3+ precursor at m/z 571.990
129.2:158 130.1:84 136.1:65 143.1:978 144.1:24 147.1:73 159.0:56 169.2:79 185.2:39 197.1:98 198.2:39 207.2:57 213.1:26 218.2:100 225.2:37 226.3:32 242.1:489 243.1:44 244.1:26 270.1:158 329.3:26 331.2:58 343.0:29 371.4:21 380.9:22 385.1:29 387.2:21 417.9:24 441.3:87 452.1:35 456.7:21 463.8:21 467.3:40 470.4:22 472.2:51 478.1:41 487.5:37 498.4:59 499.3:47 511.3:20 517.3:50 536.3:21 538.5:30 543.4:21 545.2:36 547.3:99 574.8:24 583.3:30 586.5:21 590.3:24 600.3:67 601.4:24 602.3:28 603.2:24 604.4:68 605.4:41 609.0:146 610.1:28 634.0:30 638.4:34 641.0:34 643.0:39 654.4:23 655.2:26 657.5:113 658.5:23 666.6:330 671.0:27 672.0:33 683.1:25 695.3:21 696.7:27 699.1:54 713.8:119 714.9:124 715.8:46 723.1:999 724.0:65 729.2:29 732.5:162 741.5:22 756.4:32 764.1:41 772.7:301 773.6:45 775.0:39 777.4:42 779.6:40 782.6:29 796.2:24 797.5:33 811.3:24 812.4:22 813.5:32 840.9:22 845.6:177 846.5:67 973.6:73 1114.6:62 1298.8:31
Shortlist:
* (+57.02)-IVLDNEKIQSWLAK 85%
Mods: carbamidomethylation on the N-terminus; Elemental formula: C78H128N20O23; Theoretical neutral mass: 1712.9461 Da; Backbone bonds with an ion: 12 of 13; From protein: Small ribosomal subunit protein bS16 (rpsP, A9W0G1); Protein positions: 52-65; Species: Methylorubrum extorquens; Measured neutral mass: 1712.948 Da; Residues the ladder does not order: N5-E6
Fragment matches: 129.2 (y1-H2O); 143.1 (a1); 147.1 (y1); 218.2 (y2); 242.1 (a2); 270.1 (b2); 331.2 (y3); 498.4 (b4); 517.3 (y4); 547.3 (b9-H2O^2+ or b9-NH3^2+); 604.4 (y5); 609.0 (y10^2+); 657.5 (y11-H2O^2+); 666.6 (y11^2+); 713.8 (y12-H2O^2+); 723.1 (y12^2+); 732.5 (y6); 741.5 (b6); 772.7 (y13^2+); 845.6 (y7); 846.5 (y7 13C); 973.6 (y8)

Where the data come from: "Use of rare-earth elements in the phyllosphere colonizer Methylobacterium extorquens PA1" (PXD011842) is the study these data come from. The sample was prepared from Methylorubrum extorquens PA1. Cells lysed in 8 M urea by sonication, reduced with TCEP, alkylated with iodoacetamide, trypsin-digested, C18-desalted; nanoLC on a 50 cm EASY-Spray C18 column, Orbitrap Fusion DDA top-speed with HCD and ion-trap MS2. Proteins were subjected to digestion with trypsin. Fragment spectra were generated by HCD and measured on Orbitrap Fusion. Fragments were measured at unit resolution, so match them within 0.5 m/z.